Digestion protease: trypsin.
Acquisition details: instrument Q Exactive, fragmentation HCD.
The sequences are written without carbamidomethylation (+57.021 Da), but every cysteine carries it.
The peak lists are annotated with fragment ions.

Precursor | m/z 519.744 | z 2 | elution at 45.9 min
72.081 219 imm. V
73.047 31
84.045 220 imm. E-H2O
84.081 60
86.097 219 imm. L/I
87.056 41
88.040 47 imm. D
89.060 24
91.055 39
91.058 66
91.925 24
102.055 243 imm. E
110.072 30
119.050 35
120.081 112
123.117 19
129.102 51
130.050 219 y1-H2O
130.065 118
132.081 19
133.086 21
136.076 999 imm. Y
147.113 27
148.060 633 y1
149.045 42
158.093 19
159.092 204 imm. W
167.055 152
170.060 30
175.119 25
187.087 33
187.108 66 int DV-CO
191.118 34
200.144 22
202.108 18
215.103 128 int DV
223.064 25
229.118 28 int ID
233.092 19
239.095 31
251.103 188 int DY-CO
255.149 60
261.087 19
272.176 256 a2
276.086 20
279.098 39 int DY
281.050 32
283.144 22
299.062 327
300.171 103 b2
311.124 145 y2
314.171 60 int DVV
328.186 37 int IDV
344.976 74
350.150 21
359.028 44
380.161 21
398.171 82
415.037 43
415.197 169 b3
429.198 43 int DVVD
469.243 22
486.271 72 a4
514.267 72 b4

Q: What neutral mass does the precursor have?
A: Result 1037.473 Da; calc: (m/z − 1.00728) × 2.

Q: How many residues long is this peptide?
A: 8 amino acid residues.

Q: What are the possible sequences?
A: WIDVVDYE - very likely, 95%

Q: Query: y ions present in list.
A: y1 and y2.

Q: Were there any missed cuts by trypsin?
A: There are none.

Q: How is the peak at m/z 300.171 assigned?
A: At m/z 300.171 the ion is b2, which denotes the first 2 residues (WI), charge 1+.